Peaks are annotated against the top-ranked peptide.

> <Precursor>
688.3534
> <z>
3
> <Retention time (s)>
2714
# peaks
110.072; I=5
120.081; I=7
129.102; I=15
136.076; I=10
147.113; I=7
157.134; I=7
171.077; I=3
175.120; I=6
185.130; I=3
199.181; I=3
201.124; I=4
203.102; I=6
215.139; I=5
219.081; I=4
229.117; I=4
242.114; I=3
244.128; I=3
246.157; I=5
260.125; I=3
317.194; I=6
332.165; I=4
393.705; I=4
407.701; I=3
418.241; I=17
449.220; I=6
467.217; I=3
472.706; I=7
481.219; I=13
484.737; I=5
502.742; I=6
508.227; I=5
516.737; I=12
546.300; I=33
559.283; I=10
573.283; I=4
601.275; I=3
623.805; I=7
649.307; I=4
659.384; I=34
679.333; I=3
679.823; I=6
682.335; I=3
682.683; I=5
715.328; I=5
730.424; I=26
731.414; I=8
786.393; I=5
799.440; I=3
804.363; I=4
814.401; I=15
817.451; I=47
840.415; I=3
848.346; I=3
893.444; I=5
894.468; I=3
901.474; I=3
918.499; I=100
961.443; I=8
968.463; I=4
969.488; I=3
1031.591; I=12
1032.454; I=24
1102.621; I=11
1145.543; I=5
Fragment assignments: 157.134 internal AI-CO, 175.120 y1, 185.130 internal AI, 201.124 a2, 215.139 internal IT, 219.081 internal M(ox)A, 229.117 b2, 242.114 internal TSA-H2O, 244.128 internal N(deam)K, 246.157 y2, 260.125 internal TSA, 317.194 y3, 332.165 internal M(ox)AI, 407.701 b7(2+), 418.241 y4, 472.706 b8-NH3(2+), 481.219 b8(2+), 508.227 b9-NH3(2+), 516.737 b9(2+), 546.300 y5, 573.283 b10(2+), 601.275 b5, 623.805 b11(2+), 659.384 y6, 682.683 parent-NH3(3+), 715.328 b6, 730.424 y7, 799.440 y8-H2O, 814.401 b7, 817.451 y8, 901.474 y9-NH3, 918.499 y9, 961.443 b8, 968.463 b9-CH4SO, 1031.591 y10, 1032.454 b9, 1102.621 y11, 1145.543 b10
Proposed peptide: IN(deam)KEDNVM(ox)AITSALQTAAR
Match confidence: probable, 95%
Modifications: deamidation on N2 and oxidation on M8 | Elemental formula: C85H147N25O32S | Precursor error: +0.9 ppm | Explained intensity: 77% | Bond coverage: 15 of 18

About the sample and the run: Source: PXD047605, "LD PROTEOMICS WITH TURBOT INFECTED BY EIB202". Biological source: Scophthalmus maximus. Sample conditions: material: liver lipid droplets; time: 48 hours post-injection; treatment: PBS injection (control). Digestion protease: trypsin. Instrument used: Q Exactive HF. Fragmentation used: HCD.